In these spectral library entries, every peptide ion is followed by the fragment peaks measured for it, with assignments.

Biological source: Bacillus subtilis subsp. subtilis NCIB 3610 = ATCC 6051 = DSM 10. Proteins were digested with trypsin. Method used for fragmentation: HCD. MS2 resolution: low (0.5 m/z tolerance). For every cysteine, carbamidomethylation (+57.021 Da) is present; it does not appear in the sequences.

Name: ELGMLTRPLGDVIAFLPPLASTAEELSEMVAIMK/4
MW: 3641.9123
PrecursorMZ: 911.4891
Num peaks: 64
215.20 8 a2
243.18 5 b2
278.24 18 y2
300.09 4 b3
308.21 9
337.24 4
379.22 14
391.24 11 y3
413.13 4 b4-18
431.15 4 b4
448.24 5
462.23 15 y4
463.27 6 y4 iso1
466.26 5
518.31 4
539.74 6
549.10 8
561.30 8 y5
583.78 4
592.66 12 b11^2+
604.49 8
613.13 8
620.18 6
628.03 10
633.59 7
638.24 5
639.31 4
640.25 4 y11^2+
642.09 29 b12^2+
677.58 6
678.93 4
689.73 7
692.24 8
693.61 6
698.85 22 b13^2+
724.94 7
725.99 6
728.75 6
734.30 39 b14^2+
751.20 6
767.35 9
768.41 5
798.92 8
807.36 8 b15^2+
808.31 15
821.33 8 y7
822.41 5 y7 iso1
864.61 5
896.38 12
897.43 6
908.44 19 y8
909.40 8 y8 iso1
941.33 6
942.34 4
950.83 7
959.65 100
1009.48 7
1010.50 4
1021.48 8 y9
1022.54 5 y9 iso1
1150.51 4 y10
1151.55 4
1183.61 8 b11
1184.62 6 b11 iso1
Confidence: high, 99%